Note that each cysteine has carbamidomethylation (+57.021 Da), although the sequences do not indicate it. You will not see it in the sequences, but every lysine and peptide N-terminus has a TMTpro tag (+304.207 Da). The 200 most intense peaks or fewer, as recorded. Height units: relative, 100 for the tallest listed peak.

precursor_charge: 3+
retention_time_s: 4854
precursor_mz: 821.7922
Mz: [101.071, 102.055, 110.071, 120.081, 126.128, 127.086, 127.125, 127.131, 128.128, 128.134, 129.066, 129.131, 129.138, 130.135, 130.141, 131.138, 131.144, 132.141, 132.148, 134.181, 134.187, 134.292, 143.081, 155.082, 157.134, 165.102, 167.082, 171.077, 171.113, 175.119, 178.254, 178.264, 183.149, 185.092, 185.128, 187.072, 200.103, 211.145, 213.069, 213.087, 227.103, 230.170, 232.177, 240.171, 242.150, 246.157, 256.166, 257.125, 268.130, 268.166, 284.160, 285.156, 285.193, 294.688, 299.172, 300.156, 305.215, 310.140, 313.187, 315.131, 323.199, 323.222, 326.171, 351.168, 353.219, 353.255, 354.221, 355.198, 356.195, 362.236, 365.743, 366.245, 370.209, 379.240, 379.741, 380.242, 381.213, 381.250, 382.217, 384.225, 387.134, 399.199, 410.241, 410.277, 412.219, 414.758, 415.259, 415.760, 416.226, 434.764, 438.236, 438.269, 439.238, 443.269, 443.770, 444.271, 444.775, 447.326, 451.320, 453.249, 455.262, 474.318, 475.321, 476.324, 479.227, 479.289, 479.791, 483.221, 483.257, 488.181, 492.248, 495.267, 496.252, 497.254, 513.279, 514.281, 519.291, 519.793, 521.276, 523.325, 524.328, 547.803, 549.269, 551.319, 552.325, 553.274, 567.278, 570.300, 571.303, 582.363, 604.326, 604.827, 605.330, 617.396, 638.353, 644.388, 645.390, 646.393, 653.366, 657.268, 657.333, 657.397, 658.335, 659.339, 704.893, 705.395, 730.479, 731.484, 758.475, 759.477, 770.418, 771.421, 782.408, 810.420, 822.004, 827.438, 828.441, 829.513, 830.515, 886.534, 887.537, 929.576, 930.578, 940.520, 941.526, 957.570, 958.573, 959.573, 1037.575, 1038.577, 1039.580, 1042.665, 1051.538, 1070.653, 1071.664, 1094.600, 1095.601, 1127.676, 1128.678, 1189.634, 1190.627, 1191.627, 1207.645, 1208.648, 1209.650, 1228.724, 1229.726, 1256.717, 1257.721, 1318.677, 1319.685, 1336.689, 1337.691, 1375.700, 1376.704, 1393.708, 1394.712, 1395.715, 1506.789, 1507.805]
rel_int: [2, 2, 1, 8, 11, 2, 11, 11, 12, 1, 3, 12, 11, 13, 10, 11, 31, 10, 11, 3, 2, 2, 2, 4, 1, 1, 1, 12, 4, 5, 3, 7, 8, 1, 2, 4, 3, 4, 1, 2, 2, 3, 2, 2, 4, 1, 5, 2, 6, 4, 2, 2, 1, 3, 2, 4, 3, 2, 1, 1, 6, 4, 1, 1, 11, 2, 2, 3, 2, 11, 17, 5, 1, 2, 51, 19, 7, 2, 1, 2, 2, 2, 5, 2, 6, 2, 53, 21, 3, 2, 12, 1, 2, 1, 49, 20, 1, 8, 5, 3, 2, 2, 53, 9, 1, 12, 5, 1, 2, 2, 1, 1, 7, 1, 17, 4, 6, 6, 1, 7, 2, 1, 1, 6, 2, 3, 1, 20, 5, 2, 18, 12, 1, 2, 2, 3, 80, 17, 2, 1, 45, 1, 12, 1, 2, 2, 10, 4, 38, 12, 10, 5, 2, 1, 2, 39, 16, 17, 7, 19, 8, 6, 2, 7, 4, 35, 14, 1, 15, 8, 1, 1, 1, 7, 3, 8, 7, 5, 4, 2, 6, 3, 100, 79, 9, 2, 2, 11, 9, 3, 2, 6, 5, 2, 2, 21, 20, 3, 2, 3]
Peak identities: 175.119 = y1, 246.157 = y2, 416.226 = y4, 513.279 = y5, 570.300 = y6, 657.333 = y7, 770.418 = y8, 827.438 = y9, 940.520 = y10, 1037.575 = y11, 519.291 = y11(2+), 1094.600 = y12, 547.803 = y12(2+), 1207.645 = y13, 604.326 = y13(2+), 1336.689 = y14, 1393.708 = y15, 1506.789 = y16, 362.236 = b1, 475.321 = b2, 645.390 = b4, 758.475 = b5, 829.513 = b6, 886.534 = b7, 957.570 = b8, 1070.653 = b9, 1127.676 = b10, 1256.717 = b11, 399.199 = y4-NH3, 200.103 = y4-NH3(2+), 496.252 = y5-NH3, 553.274 = y6-NH3, 1189.634 = y13-H2O, 1190.627 = y13-NH3, 1318.677 = y14-H2O, 1375.700 = y15-H2O, 447.326 = a2, 617.396 = a4, 730.479 = a5, 929.576 = a8, 1042.665 = a9, 1228.724 = a11, 101.071 = AG-CO internal, 127.086 = GP-CO internal, 129.066 = AG internal, 143.081 = P[+15.9949]G-CO internal, 155.082 = GP internal, 157.134 = IA-CO internal, 171.077 = P[+15.9949]G internal, 171.113 = GI internal, 183.149 = PL-CO internal, 185.128 = IA internal, 187.072 = GE internal, 211.145 = PL internal, 242.150 = GIA internal, 268.130 = P[+15.9949]GP internal, 268.166 = GPL internal, 284.160 = LP[+15.9949]G internal, 299.172 = GIAG internal, 300.156 = LGE internal, 313.187 = IAGA internal, 355.198 = P[+15.9949]GIA internal, 381.213 = P[+15.9949]GPL internal, 381.250 = PLGI internal, 412.219 = P[+15.9949]GIAG internal, 438.236 = P[+15.9949]GPLG internal, 483.257 = P[+15.9949]GIAGA internal, 551.319 = P[+15.9949]GPLGI internal, 102.055 = immonium E, 305.215 = whole tag, 126.128 = reporter ion, 127.125 = reporter ion, 127.131 = reporter ion, 128.128 = reporter ion, 128.134 = reporter ion, 129.131 = reporter ion, 129.138 = reporter ion, 130.135 = reporter ion, 130.141 = reporter ion, 131.138 = reporter ion, 131.144 = reporter ion, 132.141 = reporter ion, 132.148 = reporter ion, 382.217 = P[+15.9949]GPL internal 13C, 439.238 = P[+15.9949]GPLG internal 13C, 476.324 = b2 13C, 497.254 = y5-NH3 13C, 514.281 = y5 13C, 519.793 = y11(2+) 13C, 552.325 = P[+15.9949]GPLGI internal 13C, 571.303 = y6 13C, 604.827 = y13(2+) 13C, 605.330 = y13(2+) 13C2, 646.393 = b4 13C, 658.335 = y7 13C, 659.339 = y7 13C2, 731.484 = a5 13C, 759.477 = b5 13C, 771.421 = y8 13C, 828.441 = y9 13C, 830.515 = b6 13C, 887.537 = b7 13C, 930.578 = a8 13C, 941.526 = y10 13C, 958.573 = b8 13C, 959.573 = b8 13C2, 1038.577 = y11 13C, 1039.580 = y11 13C2, 1071.664 = b9 13C, 1095.601 = y12 13C, 1128.678 = b10 13C, 1191.627 = y13-NH3 13C, 1208.648 = y13 13C, 1209.650 = y13 13C2, 1229.726 = a11 13C, 1257.721 = b11 13C, 1319.685 = y14-H2O 13C, 1337.691 = y14 13C, 1376.704 = y15-H2O 13C, 1394.712 = y15 13C, 1395.715 = y15 13C2
What it could be:
1. GLP[+15.9949]GIAGALGEP[+15.9949]GPLGISGPP[+15.9949]GAR, probability 75%

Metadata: Material from Mus musculus was analysed. Sample details: material: heart. The peptides result from digestion with trypsin. Instrument = Orbitrap Fusion Lumos; fragmentation = HCD.